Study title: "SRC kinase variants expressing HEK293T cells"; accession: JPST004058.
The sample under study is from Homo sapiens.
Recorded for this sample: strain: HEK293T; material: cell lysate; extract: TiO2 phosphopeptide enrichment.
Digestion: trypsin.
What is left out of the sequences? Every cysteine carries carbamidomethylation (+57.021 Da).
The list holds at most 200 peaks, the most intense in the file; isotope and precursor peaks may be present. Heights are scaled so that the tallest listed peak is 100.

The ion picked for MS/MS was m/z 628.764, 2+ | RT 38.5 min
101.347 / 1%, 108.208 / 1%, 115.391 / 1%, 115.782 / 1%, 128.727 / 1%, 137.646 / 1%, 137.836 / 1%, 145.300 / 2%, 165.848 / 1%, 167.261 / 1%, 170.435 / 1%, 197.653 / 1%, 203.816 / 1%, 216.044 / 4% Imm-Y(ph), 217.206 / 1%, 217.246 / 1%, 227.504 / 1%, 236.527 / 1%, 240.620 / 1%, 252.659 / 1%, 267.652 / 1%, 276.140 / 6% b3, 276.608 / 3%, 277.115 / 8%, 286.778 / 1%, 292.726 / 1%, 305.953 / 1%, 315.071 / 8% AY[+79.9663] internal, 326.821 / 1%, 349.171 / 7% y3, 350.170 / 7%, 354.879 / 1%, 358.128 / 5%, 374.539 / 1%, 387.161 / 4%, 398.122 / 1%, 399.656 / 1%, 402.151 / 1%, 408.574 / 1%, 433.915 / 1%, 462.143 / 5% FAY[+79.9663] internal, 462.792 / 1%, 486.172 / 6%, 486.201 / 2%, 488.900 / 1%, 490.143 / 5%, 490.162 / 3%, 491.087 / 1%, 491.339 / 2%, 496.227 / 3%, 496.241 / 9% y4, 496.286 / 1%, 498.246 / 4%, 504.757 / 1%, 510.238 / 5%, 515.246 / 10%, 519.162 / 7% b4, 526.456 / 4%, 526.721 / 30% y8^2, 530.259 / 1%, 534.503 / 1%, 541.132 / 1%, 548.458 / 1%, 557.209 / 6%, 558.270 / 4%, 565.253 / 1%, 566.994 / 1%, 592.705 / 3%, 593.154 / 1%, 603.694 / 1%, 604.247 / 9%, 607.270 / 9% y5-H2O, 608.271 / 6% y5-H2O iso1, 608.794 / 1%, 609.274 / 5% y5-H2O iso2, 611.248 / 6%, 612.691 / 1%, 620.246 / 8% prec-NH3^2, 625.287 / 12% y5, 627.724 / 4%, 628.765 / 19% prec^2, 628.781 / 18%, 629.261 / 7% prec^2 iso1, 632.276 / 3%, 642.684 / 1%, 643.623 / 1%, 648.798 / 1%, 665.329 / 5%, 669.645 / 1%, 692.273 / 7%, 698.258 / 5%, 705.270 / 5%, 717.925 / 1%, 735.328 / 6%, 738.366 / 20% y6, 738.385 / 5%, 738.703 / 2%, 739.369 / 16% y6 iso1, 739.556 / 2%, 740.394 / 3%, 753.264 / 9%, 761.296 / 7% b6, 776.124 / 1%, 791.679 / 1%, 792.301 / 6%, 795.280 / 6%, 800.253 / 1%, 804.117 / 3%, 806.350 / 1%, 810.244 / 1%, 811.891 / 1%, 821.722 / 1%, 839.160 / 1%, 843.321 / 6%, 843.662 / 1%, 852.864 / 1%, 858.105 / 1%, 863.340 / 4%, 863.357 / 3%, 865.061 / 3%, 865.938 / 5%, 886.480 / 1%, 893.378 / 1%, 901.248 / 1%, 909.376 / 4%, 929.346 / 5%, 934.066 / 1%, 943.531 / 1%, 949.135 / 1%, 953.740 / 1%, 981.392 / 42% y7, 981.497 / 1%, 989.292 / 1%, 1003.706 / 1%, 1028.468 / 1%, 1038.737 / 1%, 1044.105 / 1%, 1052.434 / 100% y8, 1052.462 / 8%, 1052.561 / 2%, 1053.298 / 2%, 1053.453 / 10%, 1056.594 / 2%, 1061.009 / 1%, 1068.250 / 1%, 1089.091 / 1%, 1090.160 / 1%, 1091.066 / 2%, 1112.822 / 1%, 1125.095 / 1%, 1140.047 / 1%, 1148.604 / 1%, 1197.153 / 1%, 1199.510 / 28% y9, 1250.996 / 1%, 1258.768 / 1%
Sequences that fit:
1. GFAY[+79.9663]IEFSDK	99%
Mods: phosphorylation on Y4 | Theoretical neutral mass: 1255.5162 Da | Explained intensity: 52% | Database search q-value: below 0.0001 | Neutral mass: 1255.513 Da